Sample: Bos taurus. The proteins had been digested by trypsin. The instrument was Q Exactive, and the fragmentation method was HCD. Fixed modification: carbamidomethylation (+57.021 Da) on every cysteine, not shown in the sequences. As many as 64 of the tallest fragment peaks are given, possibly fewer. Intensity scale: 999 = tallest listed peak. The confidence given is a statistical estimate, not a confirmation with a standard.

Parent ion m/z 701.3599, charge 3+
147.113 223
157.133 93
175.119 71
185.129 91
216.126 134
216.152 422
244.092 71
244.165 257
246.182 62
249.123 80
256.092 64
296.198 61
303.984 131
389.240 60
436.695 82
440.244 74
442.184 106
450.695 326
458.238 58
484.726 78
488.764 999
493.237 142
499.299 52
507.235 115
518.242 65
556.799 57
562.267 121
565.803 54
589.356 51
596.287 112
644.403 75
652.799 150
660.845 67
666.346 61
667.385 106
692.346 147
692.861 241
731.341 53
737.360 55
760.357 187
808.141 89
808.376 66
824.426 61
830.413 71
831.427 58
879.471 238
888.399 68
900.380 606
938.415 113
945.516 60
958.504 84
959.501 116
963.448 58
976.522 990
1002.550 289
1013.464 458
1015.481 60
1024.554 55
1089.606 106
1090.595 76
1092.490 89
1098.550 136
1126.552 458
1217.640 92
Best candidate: AGNREENEILPPDHLNGVK (fairly confident, 90%)
Modifications: none
Elemental formula: C89H144N28O31
Monoisotopic mass: 2101.0552 Da
Matched intensity: 53%
Cleavages seen: 7 of 18
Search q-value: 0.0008
Neutral mass: 2101.058 Da
Ion assignments: 488.764: y9++, 976.522: y9, 900.380: b8, 1013.464: b9, 1126.552: b10, 450.695: b8++, 879.471: y8, 147.113: y1, 1098.550: a10, 959.501: y9-NH3, 507.235: b9++, 442.184: b8-NH3++, 1089.606: y10, 667.385: y6, 958.504: y9-H2O, 440.244: y8++, 244.092: int. EN, 246.182: y2